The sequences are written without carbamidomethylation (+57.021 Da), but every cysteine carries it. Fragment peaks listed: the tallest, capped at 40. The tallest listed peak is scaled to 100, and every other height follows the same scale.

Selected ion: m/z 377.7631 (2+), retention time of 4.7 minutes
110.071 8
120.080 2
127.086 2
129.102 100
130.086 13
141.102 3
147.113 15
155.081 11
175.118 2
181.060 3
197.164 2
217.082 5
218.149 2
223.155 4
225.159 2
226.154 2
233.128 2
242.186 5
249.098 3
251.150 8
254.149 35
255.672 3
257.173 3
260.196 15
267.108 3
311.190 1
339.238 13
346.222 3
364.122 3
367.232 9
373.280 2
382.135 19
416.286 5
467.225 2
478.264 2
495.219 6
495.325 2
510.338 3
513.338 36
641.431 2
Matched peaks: 147.113 y1 +K | 260.196 y2 +I | 416.286 y4 +GV | 513.338 y5 +P | 257.173 y5^2 | 641.431 y6 +K | 242.186 b2 +LK | 339.238 b3 +P | 495.325 b5 +GV | 129.102 y1-H2O | 130.086 y1-NH3 | 225.159 b2-NH3 | 254.149 internal-PGV | 367.232 internal-PGVI
First choice: LKPGVIK
Probability correct: 95%
Mods: none; Calculated mass: 753.5113 Da; Error: +0.5 ppm; Residues whose order the peaks leave open: G4-V5

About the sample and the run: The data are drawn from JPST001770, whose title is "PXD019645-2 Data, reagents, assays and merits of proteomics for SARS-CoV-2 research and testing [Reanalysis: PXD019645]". Cell line proteomes, deep-scale with peptide fractionation; LC-MS/MS on an Orbitrap Fusion Lumos; reanalysed with MaxQuant. Enzymatic digestion was performed using trypsin. Tandem mass spectra were obtained on Orbitrap Fusion Lumos.